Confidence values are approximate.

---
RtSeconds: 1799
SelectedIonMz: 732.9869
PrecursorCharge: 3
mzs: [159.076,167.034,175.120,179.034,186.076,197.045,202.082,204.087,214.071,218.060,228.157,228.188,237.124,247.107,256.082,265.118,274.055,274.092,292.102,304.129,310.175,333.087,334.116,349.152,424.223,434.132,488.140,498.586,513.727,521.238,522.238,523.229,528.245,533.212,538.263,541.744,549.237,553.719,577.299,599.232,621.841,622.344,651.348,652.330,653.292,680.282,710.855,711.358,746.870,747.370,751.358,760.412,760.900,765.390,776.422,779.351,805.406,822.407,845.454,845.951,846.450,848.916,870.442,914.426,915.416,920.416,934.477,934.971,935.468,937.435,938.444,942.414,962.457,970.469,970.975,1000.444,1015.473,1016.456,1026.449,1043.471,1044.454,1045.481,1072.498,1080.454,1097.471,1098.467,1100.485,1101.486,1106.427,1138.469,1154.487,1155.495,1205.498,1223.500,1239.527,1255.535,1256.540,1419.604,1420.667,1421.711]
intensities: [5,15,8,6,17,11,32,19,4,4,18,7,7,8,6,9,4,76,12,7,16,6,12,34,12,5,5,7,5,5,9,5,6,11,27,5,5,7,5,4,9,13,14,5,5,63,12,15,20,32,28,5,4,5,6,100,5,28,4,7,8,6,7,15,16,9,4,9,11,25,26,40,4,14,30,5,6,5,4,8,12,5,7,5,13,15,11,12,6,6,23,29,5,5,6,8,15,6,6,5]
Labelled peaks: 310.18 -> y2 | 333.09 -> GC(cam)D internal | 424.22 -> y3 | 434.13 -> TGC(cam)D internal | 513.73 -> b8-NH3^2 | 521.24 -> y4-NH3 | 522.24 -> b8^2 | 533.21 -> b4 | 538.26 -> y4 | 541.74 -> b9-H2O^2 | 549.24 -> y9^2 | 651.35 -> y5 | 680.28 -> b5 | 751.36 -> a6 | 765.39 -> y6 | 779.35 -> b6 | 822.41 -> y7 | 920.42 -> y8-NH3 | 937.44 -> y8 | 938.44 -> y8 iso1 | 942.41 -> b7 | 1015.47 -> a8 | 1026.45 -> b8-NH3 | 1043.47 -> b8 | 1080.45 -> y9-NH3 | 1097.47 -> y9 | 1098.47 -> y9 iso1 | 1100.49 -> b9 | 1101.49 -> b9 iso1 | 1154.49 -> y10 | 1155.50 -> y10 iso1 | 1255.54 -> y11
Candidate: RC(cam)ESFVYTGC(cam)DGNLNNYK
Match confidence: 0.99
Modifications: carbamidomethylation on C2 and carbamidomethylation on C10
Explained intensity: 45%
Bond coverage: 13 of 17
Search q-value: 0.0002
From protein: Serine peptidase inhibitor, Kunitz type 4 (SPINT4, A0A5F5PRM3)
Residues: 65-82
Organism: Equus caballus
Residues the ladder does not order: R1-S4, Y17-K18

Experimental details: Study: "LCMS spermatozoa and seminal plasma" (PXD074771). The sample under study is from Equus caballus. Proteolysis was carried out with trypsin. Measured on Q Exactive HF (HCD).